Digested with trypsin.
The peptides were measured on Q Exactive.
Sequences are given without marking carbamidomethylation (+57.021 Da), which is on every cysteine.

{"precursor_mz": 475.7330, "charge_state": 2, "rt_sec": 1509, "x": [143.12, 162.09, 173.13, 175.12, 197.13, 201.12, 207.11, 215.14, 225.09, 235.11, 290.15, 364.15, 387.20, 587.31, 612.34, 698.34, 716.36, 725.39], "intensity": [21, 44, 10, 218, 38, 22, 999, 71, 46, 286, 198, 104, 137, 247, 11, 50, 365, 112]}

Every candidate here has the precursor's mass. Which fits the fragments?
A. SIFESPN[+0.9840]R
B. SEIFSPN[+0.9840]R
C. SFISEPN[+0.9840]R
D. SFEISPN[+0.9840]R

D: SFEISPN[+0.9840]R. Matched b and y ions per candidate: 4 for A, 3 for B, 5 for C and 7 for D.

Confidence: very high, 99%
Assignments:
m/z 173.13: internal IS-28
m/z 175.12: y1
m/z 201.12: internal IS
m/z 207.11: a2
m/z 235.11: b2
m/z 290.15: y2
m/z 364.15: b3
m/z 387.20: y3
m/z 587.31: y5
m/z 698.34: y6-18
m/z 716.36: y6